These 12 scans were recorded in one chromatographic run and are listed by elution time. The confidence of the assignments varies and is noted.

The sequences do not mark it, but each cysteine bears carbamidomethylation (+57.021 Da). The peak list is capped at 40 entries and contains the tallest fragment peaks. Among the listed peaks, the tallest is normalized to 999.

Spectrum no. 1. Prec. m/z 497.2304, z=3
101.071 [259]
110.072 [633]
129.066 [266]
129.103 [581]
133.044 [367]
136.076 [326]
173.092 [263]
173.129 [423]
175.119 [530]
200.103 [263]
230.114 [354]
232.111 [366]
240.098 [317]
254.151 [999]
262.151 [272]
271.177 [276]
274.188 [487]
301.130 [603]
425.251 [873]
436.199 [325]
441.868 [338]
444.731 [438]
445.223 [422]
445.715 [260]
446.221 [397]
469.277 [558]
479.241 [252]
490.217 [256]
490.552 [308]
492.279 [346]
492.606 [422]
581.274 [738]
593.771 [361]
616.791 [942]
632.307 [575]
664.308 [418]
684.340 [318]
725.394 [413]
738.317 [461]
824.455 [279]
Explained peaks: 101.071 (immonium Q) | 175.119 (y1) | 230.114 (a2) | 240.098 (b2-H2O) | 274.188 (y2) | 479.241 (y8-H2O^2) | 581.274 (y10^2) | 616.791 (y11^2)
Assignment: EQAGEEEKEDAVR, 90%
Bond coverage: 4 of 12
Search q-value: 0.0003

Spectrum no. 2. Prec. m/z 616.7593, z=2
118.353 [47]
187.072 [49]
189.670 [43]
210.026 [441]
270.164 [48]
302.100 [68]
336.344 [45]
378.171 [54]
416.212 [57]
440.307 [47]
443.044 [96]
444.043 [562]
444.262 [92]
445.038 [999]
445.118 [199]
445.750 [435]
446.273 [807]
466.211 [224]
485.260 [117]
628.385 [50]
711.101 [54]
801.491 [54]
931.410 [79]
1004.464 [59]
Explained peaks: 187.072 (b2) | 302.100 (b3) | 416.212 (y4) | 466.211 (y9^2) | 931.410 (y9)
Assignment: ADDPTMGEGPDK, 90%
Bond coverage: 3 of 11
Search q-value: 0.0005

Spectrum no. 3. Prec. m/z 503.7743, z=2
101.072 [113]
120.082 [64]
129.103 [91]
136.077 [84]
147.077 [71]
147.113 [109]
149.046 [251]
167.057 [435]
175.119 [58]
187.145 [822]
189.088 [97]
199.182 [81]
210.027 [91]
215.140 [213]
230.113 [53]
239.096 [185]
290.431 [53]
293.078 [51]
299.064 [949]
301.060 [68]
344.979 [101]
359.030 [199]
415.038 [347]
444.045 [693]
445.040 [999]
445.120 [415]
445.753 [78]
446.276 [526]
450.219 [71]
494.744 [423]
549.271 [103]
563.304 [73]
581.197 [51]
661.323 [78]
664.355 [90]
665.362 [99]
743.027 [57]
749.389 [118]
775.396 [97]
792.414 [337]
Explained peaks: 101.072 (immonium Q) | 129.103 (y1-H2O) | 147.113 (y1) | 187.145 (a2) | 215.140 (b2) | 450.219 (y4) | 563.304 (y5) | 664.355 (y6) | 775.396 (y7-NH3) | 792.414 (y7)
Assignment: TLQTLSSEK, 99%
Bond coverage: 5 of 8
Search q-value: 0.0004

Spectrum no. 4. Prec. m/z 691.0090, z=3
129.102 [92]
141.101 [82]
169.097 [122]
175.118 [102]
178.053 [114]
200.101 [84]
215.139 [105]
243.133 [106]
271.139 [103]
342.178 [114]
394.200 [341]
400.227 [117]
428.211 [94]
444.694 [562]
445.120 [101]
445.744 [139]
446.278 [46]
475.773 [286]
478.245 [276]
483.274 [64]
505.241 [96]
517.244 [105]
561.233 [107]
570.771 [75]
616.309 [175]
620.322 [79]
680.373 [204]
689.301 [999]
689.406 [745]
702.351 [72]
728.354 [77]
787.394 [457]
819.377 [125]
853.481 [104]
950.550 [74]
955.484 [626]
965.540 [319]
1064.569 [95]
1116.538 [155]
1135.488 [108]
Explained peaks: 129.102 (y1-H2O) | 394.200 (y8^2) | 478.245 (y10^2) | 616.309 (b6) | 728.354 (y16^2) | 787.394 (y8) | 955.484 (y10) | 1116.538 (b12)
Assignment: VKDMAAPGTSSAPAPTAGNAEK, 60%; or something else, 40%

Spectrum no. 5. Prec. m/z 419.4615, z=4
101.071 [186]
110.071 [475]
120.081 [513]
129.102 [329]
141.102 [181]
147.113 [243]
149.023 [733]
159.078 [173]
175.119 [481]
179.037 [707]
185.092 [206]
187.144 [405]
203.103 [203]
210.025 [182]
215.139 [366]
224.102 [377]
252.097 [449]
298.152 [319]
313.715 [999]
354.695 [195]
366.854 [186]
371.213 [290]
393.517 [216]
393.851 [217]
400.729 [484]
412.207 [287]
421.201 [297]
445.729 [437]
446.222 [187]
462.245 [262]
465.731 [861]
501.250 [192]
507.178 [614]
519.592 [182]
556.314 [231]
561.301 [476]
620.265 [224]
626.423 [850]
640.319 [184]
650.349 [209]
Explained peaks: 101.071 (immonium Q) | 110.071 (immonium H) | 129.102 (y1-H2O) | 147.113 (y1) | 203.103 (a2) | 400.729 (y7^2) | 561.301 (y10^2)
Assignment: TEWHPSHPDISLQK, 60%; or something else, 40%

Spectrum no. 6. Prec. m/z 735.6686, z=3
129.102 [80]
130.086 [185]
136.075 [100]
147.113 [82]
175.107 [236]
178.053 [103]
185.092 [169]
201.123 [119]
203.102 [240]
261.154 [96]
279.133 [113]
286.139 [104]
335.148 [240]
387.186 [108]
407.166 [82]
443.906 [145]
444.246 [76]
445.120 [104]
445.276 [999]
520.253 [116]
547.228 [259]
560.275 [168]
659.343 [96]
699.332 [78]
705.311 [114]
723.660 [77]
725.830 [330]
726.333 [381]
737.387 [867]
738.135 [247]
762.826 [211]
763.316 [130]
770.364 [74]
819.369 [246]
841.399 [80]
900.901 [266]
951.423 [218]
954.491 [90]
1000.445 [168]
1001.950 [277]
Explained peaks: 136.075 (immonium Y) | 175.107 (a2) | 185.092 (b2-H2O) | 203.102 (b2) | 286.139 (b3-H2O) | 335.148 (y2) | 387.186 (b4-H2O) | 547.228 (y4) | 699.332 (b13-H2O^2) | 705.311 (y12^2) | 762.826 (y13^2) | 819.369 (y14^2) | 900.901 (y15^2) | 951.423 (y16^2) | 1000.445 (y8) | 1001.950 (y17^2)
Assignment: TTTTYLDNGTHPIQDPDCR, 99%
Bond coverage: 9 of 18
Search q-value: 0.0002

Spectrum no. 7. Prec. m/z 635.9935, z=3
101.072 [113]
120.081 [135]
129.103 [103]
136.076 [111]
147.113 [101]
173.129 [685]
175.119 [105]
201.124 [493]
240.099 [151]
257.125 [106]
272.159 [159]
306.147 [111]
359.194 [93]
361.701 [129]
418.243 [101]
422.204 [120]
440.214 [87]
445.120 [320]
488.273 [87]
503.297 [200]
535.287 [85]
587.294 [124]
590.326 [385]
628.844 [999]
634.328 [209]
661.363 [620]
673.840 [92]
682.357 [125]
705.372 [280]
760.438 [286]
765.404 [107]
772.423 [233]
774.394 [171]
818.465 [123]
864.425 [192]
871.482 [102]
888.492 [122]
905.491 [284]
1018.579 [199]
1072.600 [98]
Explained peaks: 101.072 (immonium Q) | 136.076 (immonium Y) | 173.129 (a2) | 175.119 (y1) | 201.124 (b2) | 272.159 (b3) | 359.194 (b4) | 503.297 (y5) | 590.326 (y6) | 661.363 (y7) | 673.840 (y13-NH3^2) | 682.357 (y13^2) | 760.438 (y8) | 774.394 (y15^2) | 888.492 (y9)
Assignment: TVASPSPYNTQVASGTLGR, 99%
Bond coverage: 10 of 18
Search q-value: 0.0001

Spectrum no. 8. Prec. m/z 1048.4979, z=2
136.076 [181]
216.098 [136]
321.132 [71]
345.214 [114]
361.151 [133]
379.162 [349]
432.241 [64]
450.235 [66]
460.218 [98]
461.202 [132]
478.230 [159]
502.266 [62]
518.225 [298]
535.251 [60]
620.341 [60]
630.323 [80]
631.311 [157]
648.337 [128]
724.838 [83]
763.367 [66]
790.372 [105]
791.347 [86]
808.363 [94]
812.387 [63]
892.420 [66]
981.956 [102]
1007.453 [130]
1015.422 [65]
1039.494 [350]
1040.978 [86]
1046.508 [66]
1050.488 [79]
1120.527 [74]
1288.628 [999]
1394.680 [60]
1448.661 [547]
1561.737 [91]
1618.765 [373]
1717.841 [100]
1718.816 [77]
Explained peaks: 136.076 (immonium Y) | 216.098 (b2) | 345.214 (y3) | 361.151 (b3-H2O) | 379.162 (b3) | 432.241 (y4) | 450.235 (a4) | 460.218 (b4-H2O) | 461.202 (b4-NH3) | 478.230 (b4) | 518.225 (b5-NH3) | 535.251 (b5) | 620.341 (a6) | 630.323 (b6-H2O) | 631.311 (b6-NH3) | 648.337 (b6) | 724.838 (y13^2) | 791.347 (b7-NH3) | 808.363 (b7) | 892.420 (y8) | 1007.453 (y9) | 1039.494 (precursor-H2O^2) | 1120.527 (y10) | 1288.628 (y12) | 1448.661 (y13) | 1561.737 (y14) | 1618.765 (y15) | 1717.841 (y16)
Assignment: QSYVGLCPALDETETSPTK, 99%
Bond coverage: 11 of 18
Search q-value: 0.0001

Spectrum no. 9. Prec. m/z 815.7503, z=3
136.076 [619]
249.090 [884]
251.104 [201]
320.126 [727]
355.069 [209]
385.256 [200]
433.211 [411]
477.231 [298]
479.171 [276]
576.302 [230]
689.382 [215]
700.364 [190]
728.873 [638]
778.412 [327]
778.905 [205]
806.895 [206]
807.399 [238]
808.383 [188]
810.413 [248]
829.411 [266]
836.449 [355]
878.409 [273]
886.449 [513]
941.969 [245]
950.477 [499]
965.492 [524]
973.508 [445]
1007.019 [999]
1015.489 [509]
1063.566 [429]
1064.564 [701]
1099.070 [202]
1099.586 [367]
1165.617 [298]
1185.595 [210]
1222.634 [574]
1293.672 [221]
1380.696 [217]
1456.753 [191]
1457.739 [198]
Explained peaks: 249.090 (b2) | 320.126 (b3) | 385.256 (y3) | 433.211 (b4) | 728.873 (y12^2) | 778.412 (y13^2) | 886.449 (y15^2) | 941.969 (y16-NH3^2) | 950.477 (y16^2) | 973.508 (y8) | 1007.019 (y17^2) | 1063.566 (y18^2) | 1099.070 (y19^2) | 1456.753 (y12)
Assignment: M(+15.99)TAILQTDVPEEKPFQTDLPR, 90%
Bond coverage: 9 of 20
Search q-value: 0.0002

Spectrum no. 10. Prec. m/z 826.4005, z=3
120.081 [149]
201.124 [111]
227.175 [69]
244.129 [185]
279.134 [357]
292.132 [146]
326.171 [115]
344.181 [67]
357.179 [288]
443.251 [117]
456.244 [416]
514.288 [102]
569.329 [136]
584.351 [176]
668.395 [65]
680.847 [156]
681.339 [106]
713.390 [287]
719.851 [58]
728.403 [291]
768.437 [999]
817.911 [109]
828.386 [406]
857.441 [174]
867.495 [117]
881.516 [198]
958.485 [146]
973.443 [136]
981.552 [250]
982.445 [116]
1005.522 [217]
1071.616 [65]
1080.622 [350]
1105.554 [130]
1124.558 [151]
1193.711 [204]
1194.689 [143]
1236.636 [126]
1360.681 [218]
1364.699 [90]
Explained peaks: 120.081 (immonium F) | 326.171 (b3-H2O) | 344.181 (b3) | 443.251 (b4) | 514.288 (b5) | 584.351 (y5) | 680.847 (y13^2) | 728.403 (y7) | 857.441 (y8) | 958.485 (y9) | 973.443 (y18-H2O^2) | 982.445 (y18^2) | 1105.554 (y10) | 1360.681 (y13)
Assignment: ETLVAPMQSCPGTFTEGSPAQLR, 90%
Bond coverage: 9 of 22
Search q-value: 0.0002
Likely co-fragmented peptide: DIQVIVNVPPTVQAR (2+), giving 357.179 (b3) | 456.244 (b4) | 569.329 (b5) | 668.395 (b6) | 768.437 (y7) | 981.552 (y9)

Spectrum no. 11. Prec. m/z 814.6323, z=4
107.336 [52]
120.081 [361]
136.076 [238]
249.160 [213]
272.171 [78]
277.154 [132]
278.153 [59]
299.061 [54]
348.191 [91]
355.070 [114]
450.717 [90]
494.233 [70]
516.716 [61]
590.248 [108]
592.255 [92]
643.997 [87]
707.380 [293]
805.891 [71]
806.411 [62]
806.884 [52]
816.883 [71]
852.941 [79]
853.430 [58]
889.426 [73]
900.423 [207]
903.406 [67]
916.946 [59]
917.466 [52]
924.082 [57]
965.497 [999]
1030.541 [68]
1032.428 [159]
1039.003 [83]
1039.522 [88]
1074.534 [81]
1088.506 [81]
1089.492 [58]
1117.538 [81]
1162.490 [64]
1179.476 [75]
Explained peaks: 120.081 (immonium F) | 136.076 (immonium Y) | 249.160 (a2) | 277.154 (b2) | 348.191 (b3) | 450.717 (y8^2) | 494.233 (y4) | 592.255 (b5) | 643.997 (y19^3) | 852.941 (y16^2) | 900.423 (y8) | 965.497 (y19^2) | 1032.428 (b9) | 1039.003 (y20^2) | 1088.506 (y10) | 1162.490 (b10-NH3) | 1179.476 (b10)
Assignment: IYAEDPDNNFM(+15.99)PGAGPLVHLSTPPPDMSTR, 90%
Bond coverage: 10 of 29
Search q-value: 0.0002

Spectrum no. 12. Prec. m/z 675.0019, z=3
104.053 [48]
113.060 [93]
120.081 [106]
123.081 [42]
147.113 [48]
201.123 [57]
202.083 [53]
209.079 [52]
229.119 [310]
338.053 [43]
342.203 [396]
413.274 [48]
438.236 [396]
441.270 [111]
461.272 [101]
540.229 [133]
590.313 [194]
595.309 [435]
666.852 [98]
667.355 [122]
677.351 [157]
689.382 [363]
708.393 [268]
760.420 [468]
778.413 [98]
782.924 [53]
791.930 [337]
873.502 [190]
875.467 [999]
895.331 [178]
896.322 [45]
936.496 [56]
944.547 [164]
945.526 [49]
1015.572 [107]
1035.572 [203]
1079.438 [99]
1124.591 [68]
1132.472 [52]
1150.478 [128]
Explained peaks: 104.053 (immonium M) | 147.113 (y1) | 202.083 (b3) | 461.272 (y5) | 590.313 (y6) | 689.382 (y7) | 760.420 (y8) | 873.502 (y9) | 895.331 (b10) | 944.547 (y10) | 1015.572 (y11) | 1079.438 (b12) | 1132.472 (b13-H2O) | 1150.478 (b13)
Assignment: SGGMGSASEMLAALAVESAGVK, 90%
Bond coverage: 10 of 21
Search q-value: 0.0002
Likely co-fragmented peptide: VELVPPTLGEIPTAIQSMK (3+), giving 229.119 (b2) | 342.203 (b3) | 441.270 (b4) | 778.413 (y7) | 875.467 (y8) | 1035.572 (b10)

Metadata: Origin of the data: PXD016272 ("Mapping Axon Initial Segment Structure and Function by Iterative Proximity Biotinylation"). In terms of species, the sample is from Rattus norvegicus. The study maps the proteome of the neuronal axon initial segment by proximity biotinylation in cultured rat hippocampal neurons. BirA* was fused to NF186, Ndel1 or Trim46 to target membrane, cytosolic and microtubule compartments, with a non-targeted mutant (NF186 lacking FIGQY) or a reversed fusion orientation as comparison. Biotinylated proteins were captured on streptavidin and quantified by spectral counts. Sample details: strain: Sprague-Dawley; material: primary hippocampal neurons; extract: streptavidin pull-down of biotinylated proteins. The enzyme used for digestion was trypsin. Peptide fragmentation: HCD.